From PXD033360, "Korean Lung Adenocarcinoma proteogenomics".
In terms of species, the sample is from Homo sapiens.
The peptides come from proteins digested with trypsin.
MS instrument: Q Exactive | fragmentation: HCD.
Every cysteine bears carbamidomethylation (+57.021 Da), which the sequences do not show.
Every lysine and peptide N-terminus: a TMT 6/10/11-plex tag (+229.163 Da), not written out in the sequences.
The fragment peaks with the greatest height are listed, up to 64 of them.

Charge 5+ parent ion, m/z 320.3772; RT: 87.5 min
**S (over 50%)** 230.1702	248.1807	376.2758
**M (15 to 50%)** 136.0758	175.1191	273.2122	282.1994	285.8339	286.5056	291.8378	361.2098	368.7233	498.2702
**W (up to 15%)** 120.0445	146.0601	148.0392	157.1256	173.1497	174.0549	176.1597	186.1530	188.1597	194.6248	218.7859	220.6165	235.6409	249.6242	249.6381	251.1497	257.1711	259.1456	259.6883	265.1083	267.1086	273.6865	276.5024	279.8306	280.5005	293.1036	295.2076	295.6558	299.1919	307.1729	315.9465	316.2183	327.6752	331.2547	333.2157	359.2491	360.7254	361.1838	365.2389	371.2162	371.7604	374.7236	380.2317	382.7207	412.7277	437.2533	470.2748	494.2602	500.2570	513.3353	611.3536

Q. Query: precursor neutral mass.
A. Take the m/z, subtract 1.00728, multiply what remains by 5, and you get 1596.850 Da.

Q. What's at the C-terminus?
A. Arginine [R].

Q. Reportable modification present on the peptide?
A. No, there is none to report.

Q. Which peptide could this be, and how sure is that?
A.
- MHLYGLHEGRR: almost certain, 99%

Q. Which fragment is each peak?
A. imm(Y) = 136.0758; y1 = 175.1191; y3(2+) = 194.6248; y5(3+) = 218.7859; tag ion = 230.1702; b2(2+) = 249.6381; y4(2+) = 259.1456; y5(2+) = 327.6752; a1 = 333.2157; b1 = 361.2098; y3-17 = 371.2162; y7(2+) = 412.7277; a2 = 470.2748; y8(2+) = 494.2602; b2 = 498.2702; y4-17 = 500.2570; b3 = 611.3536

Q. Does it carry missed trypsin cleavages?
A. The peptide has 1, after R10.

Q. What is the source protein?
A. Tenascin-X (TNXB, P22105), residues 2161 to 2171.

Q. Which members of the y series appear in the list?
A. y1, y3, y4, y5, y7 and y8.